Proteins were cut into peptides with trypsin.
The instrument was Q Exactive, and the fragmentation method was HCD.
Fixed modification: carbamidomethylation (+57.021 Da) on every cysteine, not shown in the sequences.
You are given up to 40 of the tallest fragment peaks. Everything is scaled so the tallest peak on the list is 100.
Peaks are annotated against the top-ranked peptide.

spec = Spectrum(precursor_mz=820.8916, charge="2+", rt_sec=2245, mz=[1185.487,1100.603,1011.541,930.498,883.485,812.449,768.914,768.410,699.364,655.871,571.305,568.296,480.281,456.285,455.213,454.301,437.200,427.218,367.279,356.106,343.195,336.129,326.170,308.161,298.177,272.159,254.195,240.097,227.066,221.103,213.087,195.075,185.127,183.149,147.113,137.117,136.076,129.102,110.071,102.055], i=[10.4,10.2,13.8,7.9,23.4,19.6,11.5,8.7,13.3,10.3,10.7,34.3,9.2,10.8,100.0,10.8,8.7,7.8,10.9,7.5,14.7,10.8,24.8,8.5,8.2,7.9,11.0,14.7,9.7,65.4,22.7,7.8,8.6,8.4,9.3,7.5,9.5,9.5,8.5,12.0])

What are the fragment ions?
185.127: y1 +R(+10.01), 272.159: y2 +S, 343.195: y3 +A, 571.305: y5 +DI, 699.364: y6 +Q, 812.449: y7 +L, 883.485: y8 +A, 1011.541: y9 +Q, 326.170: y3-17, 227.066: b2-18, 356.106: b3-18, 102.055: a1

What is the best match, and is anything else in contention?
{"EDEQQQALQDIASR(+10.01)": "99%"}